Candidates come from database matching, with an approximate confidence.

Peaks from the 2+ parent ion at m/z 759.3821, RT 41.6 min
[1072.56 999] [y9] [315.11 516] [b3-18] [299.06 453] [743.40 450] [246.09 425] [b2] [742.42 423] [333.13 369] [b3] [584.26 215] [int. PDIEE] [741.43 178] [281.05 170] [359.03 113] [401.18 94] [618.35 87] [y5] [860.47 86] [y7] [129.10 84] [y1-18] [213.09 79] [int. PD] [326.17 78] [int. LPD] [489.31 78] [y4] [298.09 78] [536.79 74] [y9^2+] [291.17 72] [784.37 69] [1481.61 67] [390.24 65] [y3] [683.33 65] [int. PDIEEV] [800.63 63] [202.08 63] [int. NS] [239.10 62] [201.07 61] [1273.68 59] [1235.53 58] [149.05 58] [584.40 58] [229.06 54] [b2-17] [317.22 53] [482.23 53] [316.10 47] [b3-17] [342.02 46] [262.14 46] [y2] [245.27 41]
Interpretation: MNSLPDIEEVKDK
Match probability: 99%
Formula: C64H108N16O24S
Precursor mass error: +3.5 ppm
Matched intensity: 55%
Protein: Interferon regulatory factor 2 (IRF2, P14316)
Residues: 85-97

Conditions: Sample from Homo sapiens. The spectra were recorded with HCD fragmentation.